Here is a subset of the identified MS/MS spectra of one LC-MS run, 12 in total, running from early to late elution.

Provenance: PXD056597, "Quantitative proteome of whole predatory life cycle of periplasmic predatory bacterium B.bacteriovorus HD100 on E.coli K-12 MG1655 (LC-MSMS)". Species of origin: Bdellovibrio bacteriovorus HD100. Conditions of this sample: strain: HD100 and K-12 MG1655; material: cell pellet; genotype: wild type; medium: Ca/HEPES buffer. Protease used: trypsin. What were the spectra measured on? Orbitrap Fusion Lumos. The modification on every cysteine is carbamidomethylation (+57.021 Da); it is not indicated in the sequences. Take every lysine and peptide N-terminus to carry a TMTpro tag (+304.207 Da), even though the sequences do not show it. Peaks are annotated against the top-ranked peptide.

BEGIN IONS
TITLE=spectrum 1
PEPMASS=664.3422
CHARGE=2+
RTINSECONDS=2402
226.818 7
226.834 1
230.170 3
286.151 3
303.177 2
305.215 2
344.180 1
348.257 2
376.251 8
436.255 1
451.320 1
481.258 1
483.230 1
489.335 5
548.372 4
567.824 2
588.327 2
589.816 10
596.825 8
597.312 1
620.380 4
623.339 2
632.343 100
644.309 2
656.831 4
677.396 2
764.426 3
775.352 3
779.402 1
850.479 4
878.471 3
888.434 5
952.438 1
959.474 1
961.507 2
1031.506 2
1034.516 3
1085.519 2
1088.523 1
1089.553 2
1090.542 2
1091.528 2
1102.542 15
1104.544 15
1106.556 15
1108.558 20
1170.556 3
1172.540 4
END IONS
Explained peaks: y(2) (303.18), y(8) (952.44), b(1) (376.25), b(2) (489.34), b(3) (620.38), b(4) (677.40), b(5) (764.43), b(6) (878.47), y(2)-NH3 (286.15), y(6)-CH4SO (644.31), y(7)-CH4SO (775.35), y(8)-CH4SO (888.43), b(7)-CH4SO (961.51), a(1) (348.26), a(6) (850.48), parent-CH4SO²⁺ (632.34), tag ion (305.22)
Peptide call: ALMGSNM(ox)QR
Confidence in the match: 90%
Calculated monoisotopic mass: 1326.6709 Da
Matched intensity: 53%
Cleavages seen: 7 of 8
Protein match: DNA-directed RNA polymerase subunit beta (rpoB, Q6MJ09)
Position in protein: 702-710
Organism: Bdellovibrio bacteriovorus
Observed mass: 1326.670 Da

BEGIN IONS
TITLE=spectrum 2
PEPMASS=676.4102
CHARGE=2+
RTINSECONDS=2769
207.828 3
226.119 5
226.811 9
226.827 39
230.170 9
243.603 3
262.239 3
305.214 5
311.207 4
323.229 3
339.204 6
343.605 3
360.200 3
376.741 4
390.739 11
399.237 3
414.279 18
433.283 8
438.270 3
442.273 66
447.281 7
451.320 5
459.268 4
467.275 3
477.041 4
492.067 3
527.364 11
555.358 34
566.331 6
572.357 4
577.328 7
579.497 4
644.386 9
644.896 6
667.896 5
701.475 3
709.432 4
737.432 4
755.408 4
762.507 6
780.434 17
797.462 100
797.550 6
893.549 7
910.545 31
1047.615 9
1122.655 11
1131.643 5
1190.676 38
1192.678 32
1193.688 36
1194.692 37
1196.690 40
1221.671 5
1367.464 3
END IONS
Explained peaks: y(3) (360.20), y(4) (459.27), y(5) (572.36), y(8) (797.46), y(8)²⁺ (399.24), y(9) (910.55), b(1) (442.27), b(2) (555.36), b(4) (709.43), b(5)²⁺ (390.74), b(6) (893.55), b(6)²⁺ (447.28), y(8)-NH3 (780.43), b(6)-H2O²⁺ (438.27), a(1) (414.28), a(2) (527.36), parent-NH3²⁺ (667.90), PGA internal (226.12), IPGA internal (339.20), PGAIVQ internal (566.33), tag ion (305.21)
Peptide call: HIPGAIVQGR
Confidence in the match: 99%
Calculated monoisotopic mass: 1350.8057 Da
Matched intensity: 49%
Cleavages seen: 6 of 9
Protein match: Proline iminopeptidase (pip, Q6MHR0)
Position in protein: 255-264
Organism: Bdellovibrio bacteriovorus
Observed mass: 1350.806 Da

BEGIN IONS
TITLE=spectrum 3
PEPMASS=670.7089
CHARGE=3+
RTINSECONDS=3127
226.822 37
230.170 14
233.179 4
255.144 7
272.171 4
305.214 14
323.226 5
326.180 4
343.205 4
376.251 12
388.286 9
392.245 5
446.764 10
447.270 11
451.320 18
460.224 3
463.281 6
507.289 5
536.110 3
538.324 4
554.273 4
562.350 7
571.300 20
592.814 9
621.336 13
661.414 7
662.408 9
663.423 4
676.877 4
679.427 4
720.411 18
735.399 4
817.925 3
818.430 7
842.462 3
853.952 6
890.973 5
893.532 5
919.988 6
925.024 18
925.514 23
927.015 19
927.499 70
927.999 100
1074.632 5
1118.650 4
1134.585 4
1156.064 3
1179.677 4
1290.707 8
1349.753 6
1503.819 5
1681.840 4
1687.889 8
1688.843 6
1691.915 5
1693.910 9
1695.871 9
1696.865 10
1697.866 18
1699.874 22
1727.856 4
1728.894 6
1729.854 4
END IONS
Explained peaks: y(2) (272.17), y(3) (343.21), y(5) (571.30), y(7) (1074.63), y(9) (1290.71), y(11) (1503.82), y(12)²⁺ (817.93), b(1) (376.25), b(2) (507.29), b(3) (621.34), b(4) (720.41), y(2)-NH3 (255.14), y(3)-NH3 (326.18), y(5)-NH3 (554.27), tag ion (305.21)
Peptide call: AMNVSEAKPMAPR
Confidence in the match: 99%
Calculated monoisotopic mass: 2009.1047 Da
Matched intensity: 18%
Cleavages seen: 8 of 12
Protein match: Putative RNA-binding protein (rbpA, Q6MN64)
Position in protein: 73-85
Organism: Bdellovibrio bacteriovorus
Observed mass: 2009.105 Da

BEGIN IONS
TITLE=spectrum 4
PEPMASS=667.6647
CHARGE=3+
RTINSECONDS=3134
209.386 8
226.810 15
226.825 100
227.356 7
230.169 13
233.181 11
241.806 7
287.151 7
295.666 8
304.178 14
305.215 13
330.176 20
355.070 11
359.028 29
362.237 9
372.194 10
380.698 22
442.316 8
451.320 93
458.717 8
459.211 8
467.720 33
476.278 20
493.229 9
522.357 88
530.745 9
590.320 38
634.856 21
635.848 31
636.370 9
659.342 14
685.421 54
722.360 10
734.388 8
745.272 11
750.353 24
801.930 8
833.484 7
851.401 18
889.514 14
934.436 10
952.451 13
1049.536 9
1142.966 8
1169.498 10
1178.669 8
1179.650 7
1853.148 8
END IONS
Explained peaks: y(1) (451.32), y(2) (522.36), y(3) (685.42), y(5) (889.51), y(6) (1049.54), b(1) (362.24), b(2) (476.28), b(3) (590.32), b(4) (750.35), b(5) (851.40), b(6) (952.45), b(8) (1169.50), b(6)-H2O (934.44), a(4) (722.36), tag ion (305.22)
Peptide call: GNNCTTCGFYAK
Confidence in the match: 99%
Calculated monoisotopic mass: 1999.9741 Da
Matched intensity: 46%
Cleavages seen: 11 of 11
Protein match: High-potential iron-sulfur protein (Bd1802, Q6MM43)
Position in protein: 79-90
Organism: Bdellovibrio bacteriovorus
Observed mass: 1999.972 Da

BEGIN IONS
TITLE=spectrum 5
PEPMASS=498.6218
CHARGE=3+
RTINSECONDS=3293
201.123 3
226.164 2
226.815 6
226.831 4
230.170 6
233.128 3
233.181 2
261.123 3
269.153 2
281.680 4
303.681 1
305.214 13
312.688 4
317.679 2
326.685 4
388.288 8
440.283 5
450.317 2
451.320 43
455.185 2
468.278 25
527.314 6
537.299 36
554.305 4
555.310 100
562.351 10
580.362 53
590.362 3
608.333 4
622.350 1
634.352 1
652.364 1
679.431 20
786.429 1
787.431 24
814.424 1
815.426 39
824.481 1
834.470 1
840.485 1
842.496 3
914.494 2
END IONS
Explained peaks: y(1) (451.32), y(1)²⁺ (226.16), y(2) (580.36), y(3) (679.43), y(4) (842.50), b(1) (468.28), b(2) (555.31), b(3) (652.36), b(4) (815.43), b(5) (914.49), y(2)-H2O (562.35), y(2)-H2O²⁺ (281.68), y(4)-H2O (824.48), b(2)-H2O (537.30), b(3)-H2O (634.35), a(1) (440.28), a(2) (527.31), a(4) (787.43), PY-CO internal (233.13), PY internal (261.12), tag ion (305.21)
Peptide call: YSPYVEK
Confidence in the match: 99%
Calculated monoisotopic mass: 1492.8423 Da
Matched intensity: 86%
Cleavages seen: 6 of 6
Protein match: Putative sporulation protein R (Bd0231, Q6MR68)
Position in protein: 165-171
Organism: Bdellovibrio bacteriovorus
Observed mass: 1492.844 Da

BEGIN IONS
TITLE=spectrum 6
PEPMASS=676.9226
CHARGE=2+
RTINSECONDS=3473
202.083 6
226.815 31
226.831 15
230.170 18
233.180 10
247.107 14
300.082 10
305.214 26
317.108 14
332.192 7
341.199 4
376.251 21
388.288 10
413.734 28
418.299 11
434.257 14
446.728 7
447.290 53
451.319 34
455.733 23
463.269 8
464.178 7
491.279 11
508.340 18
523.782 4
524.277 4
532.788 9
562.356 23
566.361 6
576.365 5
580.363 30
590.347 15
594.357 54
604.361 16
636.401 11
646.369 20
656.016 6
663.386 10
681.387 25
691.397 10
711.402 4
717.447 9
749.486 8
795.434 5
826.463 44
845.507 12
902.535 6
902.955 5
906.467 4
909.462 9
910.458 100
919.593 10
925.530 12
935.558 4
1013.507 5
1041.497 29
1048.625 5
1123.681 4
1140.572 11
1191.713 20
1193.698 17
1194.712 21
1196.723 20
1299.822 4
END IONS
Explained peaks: y(1) (451.32), y(2) (508.34), y(3) (636.40), y(4) (749.49), y(6) (919.59), b(1) (434.26), b(2) (491.28), b(3) (604.36), b(4) (717.45), b(5) (845.51), b(6) (902.54), a(3) (576.37), tag ion (305.21)
Peptide call: EGLLQGK
Confidence in the match: 99%
Calculated monoisotopic mass: 1351.8320 Da
Matched intensity: 18%
Cleavages seen: 6 of 6
Protein match: histidine kinase (Bd0584, Q6MQ95)
Position in protein: 109-115
Organism: Bdellovibrio bacteriovorus
Observed mass: 1351.831 Da

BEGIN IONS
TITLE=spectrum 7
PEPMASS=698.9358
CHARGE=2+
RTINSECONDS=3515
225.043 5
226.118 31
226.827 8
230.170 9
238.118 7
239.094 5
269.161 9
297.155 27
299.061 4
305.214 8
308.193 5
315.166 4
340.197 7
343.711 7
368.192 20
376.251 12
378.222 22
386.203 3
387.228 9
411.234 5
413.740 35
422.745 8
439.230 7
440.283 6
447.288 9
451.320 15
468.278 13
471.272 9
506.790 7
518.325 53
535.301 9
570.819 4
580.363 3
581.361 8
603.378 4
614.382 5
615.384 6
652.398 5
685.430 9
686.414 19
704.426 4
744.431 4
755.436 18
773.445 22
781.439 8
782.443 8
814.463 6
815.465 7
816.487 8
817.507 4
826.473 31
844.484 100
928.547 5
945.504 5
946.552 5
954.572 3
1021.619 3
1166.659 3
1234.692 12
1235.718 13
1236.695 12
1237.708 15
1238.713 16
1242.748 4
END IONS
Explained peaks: y(1) (451.32), y(2) (580.36), y(6) (1021.62), b(1) (376.25), b(3) (603.38), b(4) (704.43), b(5) (817.51), b(6) (946.55), b(4)-H2O (686.41), b(6)-H2O (928.55), tag ion (305.21)
Peptide call: ALNTLEK
Confidence in the match: 90%
Calculated monoisotopic mass: 1395.8583 Da
Matched intensity: 11%
Cleavages seen: 5 of 6
Protein match: Hypothetical abductin-like protein (Bd0834, Q6MPL5)
Position in protein: 631-637
Organism: Bdellovibrio bacteriovorus
Observed mass: 1395.857 Da

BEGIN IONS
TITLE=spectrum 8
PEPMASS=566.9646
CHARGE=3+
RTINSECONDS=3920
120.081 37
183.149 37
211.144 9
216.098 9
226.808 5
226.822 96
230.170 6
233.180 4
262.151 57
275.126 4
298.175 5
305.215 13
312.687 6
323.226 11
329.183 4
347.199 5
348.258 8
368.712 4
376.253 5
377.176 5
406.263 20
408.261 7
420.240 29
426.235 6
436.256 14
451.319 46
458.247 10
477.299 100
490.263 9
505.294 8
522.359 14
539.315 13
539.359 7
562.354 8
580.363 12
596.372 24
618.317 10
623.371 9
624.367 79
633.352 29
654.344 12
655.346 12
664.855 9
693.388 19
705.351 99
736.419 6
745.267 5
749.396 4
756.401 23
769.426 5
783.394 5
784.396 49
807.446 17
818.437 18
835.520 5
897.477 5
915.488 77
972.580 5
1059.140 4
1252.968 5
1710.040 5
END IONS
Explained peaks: y(2) (262.15), y(3) (377.18), y(4) (490.26), y(5) (618.32), y(6) (705.35), y(7) (818.44), y(8) (915.49), y(8)²⁺ (458.25), b(1) (406.26), b(2) (477.30), b(3) (624.37), b(4) (784.40), y(8)-H2O (897.48), a(3) (596.37), a(4) (756.40), PI-CO internal (183.15), PI internal (211.14), SQ internal (216.10), PIS internal (298.18), ISQ internal (329.18), PISQ internal (426.24), PISQI internal (539.32), PISQID internal (654.34), imm F (120.08), tag ion (305.22)
Peptide call: TAFCPISQIDSR
Confidence in the match: 99%
Calculated monoisotopic mass: 1697.8731 Da
Matched intensity: 62%
Cleavages seen: 10 of 11
Protein match: 30S ribosomal protein S1 (B9G79_12765, A0A1Z3NA98)
Position in protein: 142-153
Organism: Bdellovibrio bacteriovorus
Observed mass: 1697.872 Da

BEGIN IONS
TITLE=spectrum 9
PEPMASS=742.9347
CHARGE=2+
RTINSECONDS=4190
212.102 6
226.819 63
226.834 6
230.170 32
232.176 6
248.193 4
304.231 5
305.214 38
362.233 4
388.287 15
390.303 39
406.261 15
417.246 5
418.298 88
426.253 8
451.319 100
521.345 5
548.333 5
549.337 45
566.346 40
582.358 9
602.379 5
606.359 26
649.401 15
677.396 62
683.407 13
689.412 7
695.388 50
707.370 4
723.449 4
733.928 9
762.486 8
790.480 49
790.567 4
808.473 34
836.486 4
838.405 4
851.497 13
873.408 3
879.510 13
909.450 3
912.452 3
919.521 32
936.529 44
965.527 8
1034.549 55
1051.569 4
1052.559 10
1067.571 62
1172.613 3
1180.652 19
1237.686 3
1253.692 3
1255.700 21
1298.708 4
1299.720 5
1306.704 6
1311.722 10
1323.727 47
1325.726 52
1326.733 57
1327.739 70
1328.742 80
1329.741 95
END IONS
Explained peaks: y(1) (451.32), y(2) (566.35), y(3) (695.39), y(4) (808.47), y(5) (879.51), y(6) (936.53), y(7) (1067.57), b(1) (418.30), b(2) (549.34), b(3) (606.36), b(4) (677.40), b(5) (790.48), b(6) (919.52), b(7) (1034.55), y(2)-H2O (548.33), a(1) (390.30), a(2) (521.35), a(4) (649.40), a(5) (762.49), parent-H2O²⁺ (733.93), tag ion (305.21)
Peptide call: LMGAIEDK
Confidence in the match: 99%
Calculated monoisotopic mass: 1483.8565 Da
Matched intensity: 53%
Cleavages seen: 7 of 7
Protein match: Signal recognition particle receptor FtsY (ftsY, Q6MNR5)
Position in protein: 147-154
Organism: Bdellovibrio bacteriovorus
Observed mass: 1483.855 Da
Likely also present: TPVSFEPTPNPATMK (3+, m/z 742.41): y(2) (582.36), b(3) (602.38), y(3) (683.41), b(4) (689.41), b(5) (836.49), y(5) (851.50), b(6) (965.53)

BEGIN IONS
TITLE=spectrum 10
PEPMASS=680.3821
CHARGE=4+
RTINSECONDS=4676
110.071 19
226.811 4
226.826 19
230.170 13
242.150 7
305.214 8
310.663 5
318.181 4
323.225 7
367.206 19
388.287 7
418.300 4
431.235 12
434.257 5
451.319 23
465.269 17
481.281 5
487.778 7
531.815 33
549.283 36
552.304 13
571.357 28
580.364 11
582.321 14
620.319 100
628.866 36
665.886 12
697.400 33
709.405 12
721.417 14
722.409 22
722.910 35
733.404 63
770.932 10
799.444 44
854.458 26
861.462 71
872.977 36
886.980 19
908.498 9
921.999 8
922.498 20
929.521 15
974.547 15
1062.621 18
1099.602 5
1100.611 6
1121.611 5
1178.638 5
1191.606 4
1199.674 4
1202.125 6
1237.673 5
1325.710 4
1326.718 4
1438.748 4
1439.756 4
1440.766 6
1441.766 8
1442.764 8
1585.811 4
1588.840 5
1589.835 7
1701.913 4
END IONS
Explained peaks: y(1) (451.32), y(2) (580.36), y(3) (709.41), y(4)²⁺ (571.36), y(5)²⁺ (628.87), y(6)²⁺ (697.40), y(6)³⁺ (465.27), y(7)²⁺ (770.93), y(8)²⁺ (799.44), y(9)²⁺ (872.98), y(9)³⁺ (582.32), y(10)²⁺ (929.52), b(1) (434.26), b(2) (549.28), b(3) (620.32), b(4) (733.40), b(5) (861.46), b(6) (974.55), b(7) (1121.61), b(8) (1178.64), b(9) (1325.71), LQ internal (242.15), LFG internal (318.18), imm H (110.07), tag ion (305.21), b(9) isotope (1326.72)
Peptide call: EDALQLFGFHDKEEK
Confidence in the match: 90%
Calculated monoisotopic mass: 2717.4846 Da
Matched intensity: 60%
Cleavages seen: 14 of 14
Protein match: Holliday junction branch migration complex subunit RuvA (ruvA, Q6MKB7)
Position in protein: 56-70
Organism: Bdellovibrio bacteriovorus
Observed mass: 2717.499 Da

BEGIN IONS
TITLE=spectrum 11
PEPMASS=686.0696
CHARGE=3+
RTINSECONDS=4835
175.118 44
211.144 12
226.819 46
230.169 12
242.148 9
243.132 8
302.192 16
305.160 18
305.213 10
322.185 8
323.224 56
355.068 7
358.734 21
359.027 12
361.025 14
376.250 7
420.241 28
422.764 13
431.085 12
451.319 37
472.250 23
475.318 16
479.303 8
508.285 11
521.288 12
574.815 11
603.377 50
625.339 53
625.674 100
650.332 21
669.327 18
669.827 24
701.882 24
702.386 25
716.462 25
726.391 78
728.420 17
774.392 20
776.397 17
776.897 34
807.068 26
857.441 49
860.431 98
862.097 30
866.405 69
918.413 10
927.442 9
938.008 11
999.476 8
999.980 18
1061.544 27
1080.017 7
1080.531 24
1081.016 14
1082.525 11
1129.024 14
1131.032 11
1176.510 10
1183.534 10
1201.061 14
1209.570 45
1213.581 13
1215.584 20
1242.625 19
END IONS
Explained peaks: y(1) (451.32), y(3) (728.42), b(1) (376.25), b(2) (475.32), b(3) (603.38), b(4) (716.46), tag ion (305.21)
Peptide call: AVQLQLELENYK
Confidence in the match: 90%
Calculated monoisotopic mass: 2055.1861 Da
Matched intensity: 11%
Cleavages seen: 6 of 11
Protein match: Two-component response regulator (Bd0569, Q6MQA9)
Position in protein: 16-27
Organism: Bdellovibrio bacteriovorus
Observed mass: 2055.187 Da

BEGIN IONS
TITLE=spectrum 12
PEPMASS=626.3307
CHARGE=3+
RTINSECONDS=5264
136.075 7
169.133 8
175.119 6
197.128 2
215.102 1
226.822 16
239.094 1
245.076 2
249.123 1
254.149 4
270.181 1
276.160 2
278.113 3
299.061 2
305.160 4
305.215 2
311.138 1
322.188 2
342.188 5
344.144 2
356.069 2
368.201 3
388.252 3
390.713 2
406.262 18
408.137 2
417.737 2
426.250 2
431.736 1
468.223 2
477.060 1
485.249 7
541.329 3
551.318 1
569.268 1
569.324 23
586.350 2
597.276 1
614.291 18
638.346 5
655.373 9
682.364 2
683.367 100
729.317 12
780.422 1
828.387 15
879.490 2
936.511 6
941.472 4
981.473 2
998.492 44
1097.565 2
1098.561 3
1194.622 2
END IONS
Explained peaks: y(1) (175.12), y(2) (322.19), y(3) (485.25), y(4) (614.29), y(5) (729.32), y(6) (828.39), y(7) (941.47), y(8) (998.49), y(9) (1097.57), y(10) (1194.62), b(1) (406.26), b(2) (569.32), b(3) (683.37), b(4) (780.42), b(5) (879.49), b(6) (936.51), y(2)-NH3 (305.16), y(3)-NH3 (468.22), y(8)-NH3 (981.47), b(2)-H2O (551.32), a(2) (541.33), a(3) (655.37), PV-CO internal (169.13), PV internal (197.13), VD internal (215.10), DE internal (245.08), PVG internal (254.15), VGI internal (270.18), YN internal (278.11), YF internal (311.14), VDE internal (344.14), DEY internal (408.14), imm Y (136.08), tag ion (305.22)
Peptide call: TYNPVGIVDEYFR
Confidence in the match: 99%
Calculated monoisotopic mass: 1875.9692 Da
Matched intensity: 85%
Cleavages seen: 12 of 12
Protein match: Gene product involved in ubiquinone production (aarF, Q6MQN8)
Position in protein: 143-155
Organism: Bdellovibrio bacteriovorus
Observed mass: 1875.970 Da